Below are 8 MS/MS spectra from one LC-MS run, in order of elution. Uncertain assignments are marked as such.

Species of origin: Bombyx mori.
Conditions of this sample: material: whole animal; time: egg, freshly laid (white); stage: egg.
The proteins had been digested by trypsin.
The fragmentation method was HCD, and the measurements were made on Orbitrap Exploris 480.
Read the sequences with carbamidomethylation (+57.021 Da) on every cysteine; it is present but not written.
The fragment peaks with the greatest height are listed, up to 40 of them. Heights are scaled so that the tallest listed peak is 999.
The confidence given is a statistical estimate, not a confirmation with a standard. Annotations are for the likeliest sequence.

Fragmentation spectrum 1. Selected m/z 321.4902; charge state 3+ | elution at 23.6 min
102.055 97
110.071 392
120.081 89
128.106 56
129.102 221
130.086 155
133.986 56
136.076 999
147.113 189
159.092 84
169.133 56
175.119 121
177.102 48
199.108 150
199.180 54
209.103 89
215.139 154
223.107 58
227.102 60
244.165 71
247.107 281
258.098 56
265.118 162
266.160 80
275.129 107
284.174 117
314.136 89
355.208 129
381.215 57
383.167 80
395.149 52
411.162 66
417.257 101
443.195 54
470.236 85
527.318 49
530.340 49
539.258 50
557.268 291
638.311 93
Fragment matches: 136.076 (imm(Y)) | 110.071 (imm(H)) | 557.268 (y5) | 129.102 (y1-18) | 147.113 (y1) | 130.086 (y1-17) | 215.139 (a2) | 355.208 (y3) | 284.174 (y2) | 102.055 (imm(E)) | 209.103 (int AH) | 470.236 (y4) | 266.160 (y2-18) | 411.162 (int SDAH) | 539.258 (y5-18)
Peptide call: LEYSDAHK
Probability correct: 99%
Modifications: none; Chemical formula: C42H63N11O15; Backbone bonds with an ion: 5 of 7; From protein: PCI domain-containing protein (101746211, A0A8R2AR52); Protein's organism: Bombyx mori

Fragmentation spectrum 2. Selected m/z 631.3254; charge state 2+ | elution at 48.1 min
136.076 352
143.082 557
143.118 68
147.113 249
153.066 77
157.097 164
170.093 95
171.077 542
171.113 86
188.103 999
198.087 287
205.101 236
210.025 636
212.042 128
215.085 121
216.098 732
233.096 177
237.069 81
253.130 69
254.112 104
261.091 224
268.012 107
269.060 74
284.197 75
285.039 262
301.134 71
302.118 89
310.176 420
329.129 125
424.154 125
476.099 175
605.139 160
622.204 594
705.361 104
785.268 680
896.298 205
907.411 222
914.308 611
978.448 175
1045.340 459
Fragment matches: 907.411 (y9) | 978.448 (y10) | 705.361 (y7) | 171.113 (b2) | 284.197 (b3) | 143.118 (a2)
Peptide call: GLLASDSSSTPAR
Probability correct: 90%
Modifications: none; Chemical formula: C51H88N16O21; Backbone bonds with an ion: 4 of 12

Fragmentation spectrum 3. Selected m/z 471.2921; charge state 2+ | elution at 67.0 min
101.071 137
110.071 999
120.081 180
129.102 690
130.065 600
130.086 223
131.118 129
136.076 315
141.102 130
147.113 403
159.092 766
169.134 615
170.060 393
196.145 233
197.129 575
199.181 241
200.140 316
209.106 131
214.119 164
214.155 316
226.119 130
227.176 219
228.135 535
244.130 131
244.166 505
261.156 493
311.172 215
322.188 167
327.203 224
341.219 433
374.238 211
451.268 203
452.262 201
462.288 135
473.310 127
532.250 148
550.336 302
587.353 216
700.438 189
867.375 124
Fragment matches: 129.102 (y1-18) | 261.156 (y2) | 341.219 (int LLN) | 147.113 (y1) | 214.155 (a2) | 550.336 (b5-18) | 327.203 (int LNV) | 130.086 (y1-17) | 587.353 (y5) | 374.238 (y3) | 451.268 (b4-18) | 700.438 (y6) | 101.071 (a1) | 462.288 (p-18^2+) | 244.130 (y2-17) | 473.310 (y4)
Peptide call: QLLNVINK
Probability correct: 99%
Modifications: none; Chemical formula: C42H76N12O12; Backbone bonds with an ion: 6 of 7; From protein: Methionine aminopeptidase 2 (A0A8R2AKR1); Protein's organism: Bombyx mori

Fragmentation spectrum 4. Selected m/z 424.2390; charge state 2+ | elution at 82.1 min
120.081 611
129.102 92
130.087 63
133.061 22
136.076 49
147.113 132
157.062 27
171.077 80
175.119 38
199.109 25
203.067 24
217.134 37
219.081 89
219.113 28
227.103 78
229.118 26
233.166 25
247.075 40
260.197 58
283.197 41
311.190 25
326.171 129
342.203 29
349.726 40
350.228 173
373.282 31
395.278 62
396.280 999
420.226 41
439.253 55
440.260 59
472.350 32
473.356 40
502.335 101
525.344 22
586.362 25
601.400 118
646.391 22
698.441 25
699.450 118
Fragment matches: 601.400 (y5) | 502.335 (y4) | 219.081 (a2) | 247.075 (b2) | 175.119 (y1)
Peptide call: DMVTLLR
Probability correct: 85%
Modifications: none; Chemical formula: C36H66N10O11S; Backbone bonds with an ion: 3 of 6

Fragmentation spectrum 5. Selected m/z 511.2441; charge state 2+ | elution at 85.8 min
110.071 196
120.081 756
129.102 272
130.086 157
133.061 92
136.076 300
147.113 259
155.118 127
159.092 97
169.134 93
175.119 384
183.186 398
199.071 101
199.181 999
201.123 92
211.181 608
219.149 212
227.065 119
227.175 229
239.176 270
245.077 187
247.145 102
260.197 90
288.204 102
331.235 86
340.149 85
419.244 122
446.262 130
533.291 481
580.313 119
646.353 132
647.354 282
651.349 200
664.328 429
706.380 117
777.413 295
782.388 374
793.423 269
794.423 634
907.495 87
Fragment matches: 533.291 (y4) | 664.328 (y5) | 175.119 (y1) | 777.413 (y6) | 245.077 (b2) | 419.244 (y3) | 227.065 (b2-18) | 288.204 (y2) | 340.149 (b3-18)
Peptide call: EDLMNMIR
Probability correct: 99%
Modifications: none; Chemical formula: C41H72N12O14S2; Backbone bonds with an ion: 6 of 7; From protein: Mini-chromosome maintenance complex-binding protein (100286771, A0A8R2GB24); Protein's organism: Bombyx mori

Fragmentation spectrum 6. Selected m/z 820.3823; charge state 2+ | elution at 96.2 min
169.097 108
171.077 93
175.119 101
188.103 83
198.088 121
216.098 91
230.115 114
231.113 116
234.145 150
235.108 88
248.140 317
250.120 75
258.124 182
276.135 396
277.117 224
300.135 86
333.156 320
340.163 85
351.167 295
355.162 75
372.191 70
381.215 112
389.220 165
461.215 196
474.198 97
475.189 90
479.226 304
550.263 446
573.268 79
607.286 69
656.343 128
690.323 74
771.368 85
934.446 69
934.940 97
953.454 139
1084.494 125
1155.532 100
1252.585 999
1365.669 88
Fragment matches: 953.454 (y7) | 231.113 (a2) | 175.119 (y1) | 355.162 (b3-17) | 372.191 (b3)
Peptide call: [-17.0265]-QFIPAM[+15.9949]YECNLVR
Probability correct: 70%
Other candidates: [-17.0265]-QFIP[+15.9949]AMYECNLVR (20%)
The peaks do not settle the modification site.
From protein: TATA-binding protein interacting (TIP20) domain-containing protein (A0A8R2GDZ6); Protein's organism: Bombyx mori

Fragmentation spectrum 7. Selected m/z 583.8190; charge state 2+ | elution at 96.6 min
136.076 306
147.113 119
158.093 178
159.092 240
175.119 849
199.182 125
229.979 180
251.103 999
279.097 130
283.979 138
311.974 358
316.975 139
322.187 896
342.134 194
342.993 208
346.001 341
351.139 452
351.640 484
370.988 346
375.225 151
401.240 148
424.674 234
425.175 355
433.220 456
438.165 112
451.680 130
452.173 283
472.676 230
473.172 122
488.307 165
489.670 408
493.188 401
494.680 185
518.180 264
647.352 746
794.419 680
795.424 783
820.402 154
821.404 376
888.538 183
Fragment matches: 251.103 (a2) | 136.076 (imm(Y)) | 888.538 (y8) | 488.307 (y4) | 375.225 (y3) | 279.097 (b2) | 147.113 (y1)
Peptide call: DYSSLIILDK
Probability correct: 90%
Modifications: none; Chemical formula: C53H87N11O18; Backbone bonds with an ion: 4 of 9; From protein: Uncharacterized protein (A0A8R2R7P3); Protein's organism: Bombyx mori

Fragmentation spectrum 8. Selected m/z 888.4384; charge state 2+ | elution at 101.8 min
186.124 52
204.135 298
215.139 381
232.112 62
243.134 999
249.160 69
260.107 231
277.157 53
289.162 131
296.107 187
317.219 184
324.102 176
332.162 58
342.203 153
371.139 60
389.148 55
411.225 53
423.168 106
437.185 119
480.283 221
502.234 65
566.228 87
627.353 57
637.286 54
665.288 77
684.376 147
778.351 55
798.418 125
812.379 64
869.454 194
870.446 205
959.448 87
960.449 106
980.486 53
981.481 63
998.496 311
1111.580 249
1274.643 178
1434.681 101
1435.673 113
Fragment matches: 243.134 (b2) | 215.139 (a2) | 998.496 (y9) | 204.135 (y2) | 1111.580 (y10) | 260.107 (int VC) | 480.283 (y4) | 869.454 (y8) | 296.107 (int CY-28) | 317.219 (y3) | 1274.643 (y11) | 324.102 (int CY) | 342.203 (b3) | 684.376 (y6) | 798.418 (y7) | 437.185 (int CYI) | 1435.673 (y12 isotope) | 423.168 (int VCY) | 960.449 (b8-18) | 1434.681 (y12) | 566.228 (int CYIE) | 249.160 (int YI-28) | 502.234 (b4) | 981.481 (y9-18 isotope) | 232.112 (int VC-28) | 371.139 (int EVC-18) | 627.353 (y5) | 389.148 (int EVC) | 277.157 (int YI) | 980.486 (y9-18) | 186.124 (y2-18)
Peptide call: LEVCYIEANGFYLGK
Probability correct: 99%
Modifications: only the fixed ones; Chemical formula: C82H122N18O24S; Backbone bonds with an ion: 12 of 14